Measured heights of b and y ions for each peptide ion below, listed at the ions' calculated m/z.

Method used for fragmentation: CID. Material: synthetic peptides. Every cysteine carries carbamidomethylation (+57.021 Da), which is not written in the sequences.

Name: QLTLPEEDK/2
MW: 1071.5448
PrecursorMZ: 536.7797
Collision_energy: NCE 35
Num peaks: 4
242.150 51 b2
617.278 999 y5
730.362 51 y6
831.409 154 y7

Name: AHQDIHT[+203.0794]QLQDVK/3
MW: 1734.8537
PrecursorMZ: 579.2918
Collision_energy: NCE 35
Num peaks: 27
181.108 20 y3(2+)
209.103 290 b2
226.598 60 b4(2+)
245.137 10 y4(2+)
246.181 739 y2
301.679 20 y5(2+)
337.162 90 b3
351.670 70 b6(2+)
361.208 110 y3
452.189 789 b4
489.267 150 y4
503.733 30 b7(2+)
517.772 689 y7(2+)
565.273 280 b5
567.762 679 b8(2+)
586.301 30 y8(2+)
602.351 70 y5
624.304 90 b9(2+)
642.843 889 y9(2+)
700.357 40 y10(2+)
702.332 100 b6
730.409 90 y6
745.847 999 b11(2+)
764.386 330 y11(2+)
795.381 60 b12(2+)
832.916 40 y12(2+)
1034.536 30 y7

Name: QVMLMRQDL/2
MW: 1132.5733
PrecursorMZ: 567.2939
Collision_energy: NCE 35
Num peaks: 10
228.134 133 b2
247.129 67 y2
359.175 133 b3
453.730 400 y7(2+)
472.259 67 b4
501.747 400 b8(2+)
531.289 999 y4
662.329 799 y5
775.413 400 y6
906.454 533 y7

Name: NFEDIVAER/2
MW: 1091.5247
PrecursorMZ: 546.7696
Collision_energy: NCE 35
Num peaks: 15
175.119 50 y1
262.119 310 b2
304.162 100 y2
375.199 340 y3
391.161 170 b3
474.267 390 y4
489.748 140 y8(2+)
506.188 110 b4
587.351 120 y5
619.272 180 b5
702.378 400 y6
718.341 160 b6
789.378 40 b7
831.421 999 y7
918.420 30 b8

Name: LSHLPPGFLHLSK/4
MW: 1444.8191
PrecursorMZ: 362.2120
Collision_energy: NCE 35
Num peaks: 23
226.137 40 b4(2+)
234.145 20 y2
274.663 120 b5(2+)
299.190 20 y5(2+)
300.176 20 y8(3+)
323.190 30 b6(2+)
332.527 490 y9(3+)
338.182 130 b3
347.229 30 y3
372.724 10 y6(2+)
401.235 250 y7(2+)
415.908 60 y11(3+)
425.235 20 b8(2+)
433.912 10 b12(3+)
444.919 999 y12(3+)
449.761 549 y8(2+)
451.266 150 b4
484.288 30 y4
498.287 340 y9(2+)
548.319 40 b5
550.306 10 b10(2+)
554.829 40 y10(2+)
597.372 20 y5

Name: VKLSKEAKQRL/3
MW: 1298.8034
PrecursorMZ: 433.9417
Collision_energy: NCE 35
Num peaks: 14
228.171 50 b2
308.200 220 y5(2+)
341.255 20 b3
372.722 10 y6(2+)
416.262 90 y3
428.287 70 b4
480.285 230 y8(2+)
536.827 999 y9(2+)
544.357 20 y4
556.382 10 b5
600.875 150 y10(2+)
615.394 30 y5
685.424 40 b6
744.436 20 y6

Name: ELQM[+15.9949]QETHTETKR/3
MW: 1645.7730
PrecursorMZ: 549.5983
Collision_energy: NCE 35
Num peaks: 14
175.119 13 y1
202.634 13 y3(2+)
243.134 13 b2
317.680 39 y5(2+)
386.209 65 y6(2+)
404.262 52 y3
436.733 260 y7(2+)
501.254 363 y8(2+)
533.304 26 y4
557.745 65 b9(2+)
565.283 260 y9(2+)
634.352 26 y5
638.801 999 y10(2+)
702.830 285 y11(2+)